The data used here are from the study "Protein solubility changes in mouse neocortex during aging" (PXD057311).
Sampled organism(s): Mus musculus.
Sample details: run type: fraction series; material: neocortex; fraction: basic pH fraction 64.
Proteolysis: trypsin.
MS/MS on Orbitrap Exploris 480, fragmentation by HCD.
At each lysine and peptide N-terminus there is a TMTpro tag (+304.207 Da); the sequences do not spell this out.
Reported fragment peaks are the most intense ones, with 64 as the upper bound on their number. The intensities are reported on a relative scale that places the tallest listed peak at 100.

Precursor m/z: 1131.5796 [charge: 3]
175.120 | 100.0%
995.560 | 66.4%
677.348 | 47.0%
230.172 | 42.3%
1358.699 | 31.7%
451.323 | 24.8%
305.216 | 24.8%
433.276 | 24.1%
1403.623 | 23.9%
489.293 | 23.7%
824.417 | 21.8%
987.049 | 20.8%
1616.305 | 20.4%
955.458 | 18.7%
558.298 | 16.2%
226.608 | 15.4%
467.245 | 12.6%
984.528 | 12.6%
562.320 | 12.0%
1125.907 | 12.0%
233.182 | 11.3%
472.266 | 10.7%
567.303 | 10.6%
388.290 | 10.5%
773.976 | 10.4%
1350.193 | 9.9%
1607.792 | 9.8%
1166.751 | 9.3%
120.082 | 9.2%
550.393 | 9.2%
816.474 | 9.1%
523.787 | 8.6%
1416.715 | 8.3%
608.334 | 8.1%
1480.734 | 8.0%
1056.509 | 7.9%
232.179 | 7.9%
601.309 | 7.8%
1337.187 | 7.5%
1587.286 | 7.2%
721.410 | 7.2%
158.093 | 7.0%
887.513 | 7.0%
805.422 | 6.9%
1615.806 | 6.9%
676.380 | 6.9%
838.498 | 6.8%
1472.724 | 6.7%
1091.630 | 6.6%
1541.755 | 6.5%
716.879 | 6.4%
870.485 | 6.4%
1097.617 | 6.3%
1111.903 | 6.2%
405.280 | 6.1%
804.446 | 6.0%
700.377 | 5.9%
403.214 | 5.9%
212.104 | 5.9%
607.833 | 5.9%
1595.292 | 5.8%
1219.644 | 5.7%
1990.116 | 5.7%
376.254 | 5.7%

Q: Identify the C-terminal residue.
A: R (arginine).

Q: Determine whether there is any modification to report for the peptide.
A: No, none to report.

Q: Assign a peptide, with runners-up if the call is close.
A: QEDFMTTMDANEEKINAVVETGRR
ID confidence: 99%
Runners-up: -

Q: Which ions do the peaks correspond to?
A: y1+ (175.12); y4+ (489.29); y7+ (816.47); y8+ (887.51); y11++ (773.98); y12++ (838.50); y15+ (1990.12); y15++ (995.56); y19++ (1219.64); y21++ (1358.70); y23++ (1480.73); b1+ (433.28); b2+ (562.32); b3+ (677.35); b4+ (824.42); b5+ (955.46); b6+ (1056.51); b9+ (1403.62); y1-NH3+ (158.09); y4-NH3+ (472.27); y5-NH3+ (601.31); y6-NH3+ (700.38); y8-NH3+ (870.49); y9-NH3+ (984.53); y10-NH3+ (1097.62); y15-NH3++ (987.05); y21-NH3++ (1350.19); a1+ (405.28); precursor-NH3+++ (1125.91); immonium F (120.08); tag ion (305.22)

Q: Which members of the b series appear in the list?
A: b1, b2, b3, b4, b5, b6 and b9.

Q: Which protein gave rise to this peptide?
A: Spectrin beta chain, non-erythrocytic 1 (Sptbn1, Q62261), residues 1211 to 1234.

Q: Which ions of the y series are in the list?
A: y1, y4, y7, y8, y11, y12, y15, y19, y21 and y23.

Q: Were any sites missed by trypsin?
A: The sequence shows 2: after K14 and R23.